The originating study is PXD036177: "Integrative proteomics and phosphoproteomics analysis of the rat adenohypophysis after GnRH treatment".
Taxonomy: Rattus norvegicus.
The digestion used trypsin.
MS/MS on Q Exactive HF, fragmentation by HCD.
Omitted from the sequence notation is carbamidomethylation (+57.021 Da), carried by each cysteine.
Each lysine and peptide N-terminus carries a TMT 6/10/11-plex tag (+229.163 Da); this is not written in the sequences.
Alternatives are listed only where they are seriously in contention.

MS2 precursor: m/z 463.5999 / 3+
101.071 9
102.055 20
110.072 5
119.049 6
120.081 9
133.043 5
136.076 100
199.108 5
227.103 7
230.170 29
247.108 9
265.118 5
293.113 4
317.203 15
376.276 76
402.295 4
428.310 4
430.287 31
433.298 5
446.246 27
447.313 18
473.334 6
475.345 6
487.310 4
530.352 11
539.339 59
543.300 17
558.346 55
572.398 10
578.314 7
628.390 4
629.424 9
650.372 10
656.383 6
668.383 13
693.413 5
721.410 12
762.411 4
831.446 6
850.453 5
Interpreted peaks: y1 +K = 376.276, y2 +Y = 539.339, y3 +E = 668.383, y4 +Y = 831.446, b1 +S = 317.203, b2 +L = 430.287, b3 +Q = 558.346, b4 +Y = 721.410, b5 +E = 850.453, y3-H2O = 650.372, a2 = 402.295, a3 = 530.352, a4 = 693.413, YE-CO internal = 265.118, YE internal = 293.113, Q immonium = 101.071, E immonium = 102.055, Y immonium = 136.076, tag ion = 230.170
Interpretation: SLQYEYK (99%)
Mods: only the fixed ones
Theoretical neutral mass: 1387.7753 Da
Share of listed intensity explained: 73%
Bonds covered: 6 of 6
Order not shown by the fragments: none